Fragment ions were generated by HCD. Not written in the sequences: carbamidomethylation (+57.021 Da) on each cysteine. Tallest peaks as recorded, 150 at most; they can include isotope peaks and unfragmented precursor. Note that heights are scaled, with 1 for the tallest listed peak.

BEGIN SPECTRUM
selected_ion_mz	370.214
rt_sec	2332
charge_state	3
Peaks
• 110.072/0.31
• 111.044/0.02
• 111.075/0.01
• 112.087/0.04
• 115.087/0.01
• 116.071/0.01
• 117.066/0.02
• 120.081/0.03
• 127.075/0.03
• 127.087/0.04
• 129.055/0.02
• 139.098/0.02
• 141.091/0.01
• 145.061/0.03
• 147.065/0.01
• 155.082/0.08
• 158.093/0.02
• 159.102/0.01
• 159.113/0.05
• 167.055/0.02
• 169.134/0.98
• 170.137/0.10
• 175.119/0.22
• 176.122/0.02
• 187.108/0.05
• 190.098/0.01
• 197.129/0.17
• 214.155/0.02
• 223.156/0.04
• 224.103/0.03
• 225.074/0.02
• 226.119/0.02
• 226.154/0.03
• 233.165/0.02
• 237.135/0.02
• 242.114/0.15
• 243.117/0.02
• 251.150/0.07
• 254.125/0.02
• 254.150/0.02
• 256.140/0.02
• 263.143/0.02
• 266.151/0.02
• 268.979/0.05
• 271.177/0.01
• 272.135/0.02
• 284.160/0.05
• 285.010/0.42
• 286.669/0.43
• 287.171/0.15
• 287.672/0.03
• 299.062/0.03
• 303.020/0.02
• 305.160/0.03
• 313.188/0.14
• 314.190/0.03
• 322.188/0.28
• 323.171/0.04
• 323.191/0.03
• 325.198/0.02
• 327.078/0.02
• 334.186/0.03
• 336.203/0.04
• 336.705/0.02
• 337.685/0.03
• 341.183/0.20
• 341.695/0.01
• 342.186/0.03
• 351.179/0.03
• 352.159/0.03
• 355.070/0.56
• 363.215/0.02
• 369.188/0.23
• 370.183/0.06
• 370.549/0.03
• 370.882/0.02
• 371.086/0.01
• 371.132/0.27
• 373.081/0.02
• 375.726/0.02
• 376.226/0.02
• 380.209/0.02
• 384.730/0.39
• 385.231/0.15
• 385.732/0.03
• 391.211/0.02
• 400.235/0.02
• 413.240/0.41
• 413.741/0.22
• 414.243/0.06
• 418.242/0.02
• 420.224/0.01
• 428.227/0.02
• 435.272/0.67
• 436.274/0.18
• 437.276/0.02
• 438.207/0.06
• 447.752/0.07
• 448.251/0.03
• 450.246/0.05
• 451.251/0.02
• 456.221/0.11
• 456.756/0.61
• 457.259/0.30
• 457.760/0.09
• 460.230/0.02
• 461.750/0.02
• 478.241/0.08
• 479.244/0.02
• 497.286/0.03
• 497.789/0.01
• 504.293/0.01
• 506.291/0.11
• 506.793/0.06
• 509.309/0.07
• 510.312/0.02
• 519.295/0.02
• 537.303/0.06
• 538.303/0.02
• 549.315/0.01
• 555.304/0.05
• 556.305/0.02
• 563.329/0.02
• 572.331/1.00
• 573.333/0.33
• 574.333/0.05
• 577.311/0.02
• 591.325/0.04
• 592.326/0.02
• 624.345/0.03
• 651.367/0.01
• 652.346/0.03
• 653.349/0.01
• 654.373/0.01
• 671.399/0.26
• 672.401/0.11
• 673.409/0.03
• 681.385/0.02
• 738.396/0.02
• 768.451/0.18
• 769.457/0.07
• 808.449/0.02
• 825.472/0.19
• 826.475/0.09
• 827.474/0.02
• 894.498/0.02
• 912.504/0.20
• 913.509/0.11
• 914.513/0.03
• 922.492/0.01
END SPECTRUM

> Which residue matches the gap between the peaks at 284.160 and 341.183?
It works out to 57.023, which fits glycine (G) (residue mass 57.021).

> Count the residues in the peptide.
The peptide has 10 residues.

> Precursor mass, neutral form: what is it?
That works out to 1107.620 Da: (m/z − 1.00728) × 3.

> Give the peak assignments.
175.119: y1 +R, 322.188: y2 +F, 435.272: y3 +L, 572.331: y4 +H, 286.669: y4^2+, 671.399: y5 +V, 336.203: y5^2+, 768.451: y6 +P, 384.730: y6^2+, 825.472: y7 +G, 413.240: y7^2+, 912.504: y8 +S, 456.756: y8^2+, 506.291: y9^2+ +V, 197.129: b2 +PV, 284.160: b3 +S, 341.183: b4 +G, 537.303: b6 +PV, 337.685: b7^2+ +H, 158.093: y1-NH3, 305.160: y2-NH3, 418.242: y3-NH3, 555.304: y4-NH3, 654.373: y5-NH3, 808.449: y7-NH3, 894.498: y8-H2O, 447.752: y8-H2O^2+, 497.286: y9-H2O^2+, 266.151: b3-H2O, 323.171: b4-H2O, 420.224: b5-H2O, 519.295: b6-H2O, 169.134: a2, 313.188: a4, 509.309: a6, 117.066: int SG-CO, 127.087: int GP-CO, 145.061: int SG, 155.082: int GP, 159.113: int VS-CO, 187.108: int VS, 223.156: int HL-CO, 224.103: int SGP-H2O, 237.135: int VH, 242.114: int SGP, 251.150: int HL, 254.150: int GPV, 334.186: int PVH, 391.211: int GPVH, 110.072: Imm-H, 112.087: Imm-R-NH3, 120.081: Imm-F, 111.075: Imm-H isotope, 170.137: a2 isotope, 176.122: y1 isotope, 243.117: int SGP isotope, 287.171: y4^2+ isotope, 287.672: y4^2+ 2nd isotope, 314.190: a4 isotope, 323.191: y2 isotope, 336.705: y5^2+ isotope, 342.186: b4 isotope, 385.231: y6^2+ isotope, 385.732: y6^2+ 2nd isotope, 413.741: y7^2+ isotope, 414.243: y7^2+ 2nd isotope, 436.274: y3 isotope, 437.276: y3 2nd isotope, 448.251: y8-H2O^2+ isotope, 457.259: y8^2+ isotope, 457.760: y8^2+ 2nd isotope, 497.789: y9-H2O^2+ isotope, 506.793: y9^2+ isotope, 510.312: a6 isotope, 538.303: b6 isotope, 556.305: y4-NH3 isotope, 573.333: y4 isotope, 574.333: y4 2nd isotope, 672.401: y5 isotope, 673.409: y5 2nd isotope, 769.457: y6 isotope, 826.475: y7 isotope, 827.474: y7 2nd isotope, 913.509: y8 isotope, 914.513: y8 2nd isotope

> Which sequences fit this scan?
PVSGPVHLFR, probability 0.99

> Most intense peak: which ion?
What appears at m/z 572.331 is y4, namely the last 4 residues (HLFR), charge 1+.

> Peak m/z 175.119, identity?
m/z 175.119 is labelled y1, which refers to the last residue (R), charge 1+.

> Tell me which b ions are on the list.
b2, b3, b4, b6 and b7.

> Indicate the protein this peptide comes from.
N-acetylglucosamine-1-phosphotransferase subunit gamma (GNPTG, Q9UJJ9), residues 57 to 66.